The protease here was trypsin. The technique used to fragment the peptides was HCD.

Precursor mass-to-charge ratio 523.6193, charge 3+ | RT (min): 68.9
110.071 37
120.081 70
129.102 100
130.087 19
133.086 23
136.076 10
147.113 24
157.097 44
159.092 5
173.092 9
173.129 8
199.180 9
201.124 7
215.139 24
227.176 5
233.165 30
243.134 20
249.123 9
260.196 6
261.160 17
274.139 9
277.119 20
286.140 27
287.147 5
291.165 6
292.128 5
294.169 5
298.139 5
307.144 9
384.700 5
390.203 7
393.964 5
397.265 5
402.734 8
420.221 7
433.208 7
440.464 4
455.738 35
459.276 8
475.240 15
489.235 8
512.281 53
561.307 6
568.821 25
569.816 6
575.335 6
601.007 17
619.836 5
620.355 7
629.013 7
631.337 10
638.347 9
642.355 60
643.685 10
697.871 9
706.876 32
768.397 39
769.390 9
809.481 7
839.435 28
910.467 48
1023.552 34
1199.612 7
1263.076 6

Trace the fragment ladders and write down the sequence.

Precursor record: m/z 523.6193 | charge 3+ | neutral mass 1567.836 Da.

The y-ion series, read from the C-terminus, with a start of 19.018 (water plus a proton):
y1 147.113: +128.095 = K
y2 307.144: +160.031 = C(+57.02)
y4 475.240: +168.096 = tentatively A + P, order unknown
y5 631.337: +156.097 = R
y6 768.397: +137.060 = H
y7 839.435: +71.038 = A
y8 910.467: +71.032 = A
y9 1023.552: +113.085 = L/I
Delta mass, final y ion to intact peptide (MH+): 545.29 = a gap, left open

b ladder (N-terminus first), start = proton (1.007):
b? 157.097: +156.090 = tentatively R, or G + V, order unknown
b? 286.140: +129.043 = E
b? 433.208: +147.068 = F

The complement of y 1023.552 lies 113.09 from b 433.208: L/I

So far the sequence reads <gap 156.090>EFLLAAHR<gap 168.096>C[Carbamidomethyl]K, with masses in place of the unread parts. L = Leu or Ile.

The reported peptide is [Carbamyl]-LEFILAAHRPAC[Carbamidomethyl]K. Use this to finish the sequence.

[Carbamyl]-L accounts for the 156.090 gap (calc. 156.090).
PA accounts for the 168.096 gap (calc. 168.090).
Its calculated mass is 1567.829 Da, and the precursor gives 1567.836.

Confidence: confident, 99%
Assigned peaks: 110.071 (Imm-H) | 120.081 (Imm-F) | 129.102 (a1+) | 130.087 (y1-NH3+) | 147.113 (y1+) | 157.097 (b1+) | 199.180 (internal IL-CO) | 227.176 (internal IL) | 233.165 (internal FI-CO) | 249.123 (internal EF-CO) | 261.160 (internal FI) | 277.119 (internal EF) | 286.140 (b2+) | 294.169 (internal HR) | 307.144 (y2+) | 384.700 (y6++) | 390.203 (internal EFI) | 420.221 (y7++) | 433.208 (b3+) | 455.738 (y8++) | 475.240 (y4+) | 512.281 (y9++) | 568.821 (y10++) | 631.337 (y5+) | 642.355 (y11++) | 697.871 (y12-H2O++) | 706.876 (y12++) | 768.397 (y6+) | 839.435 (y7+) | 910.467 (y8+) | 1023.552 (y9+)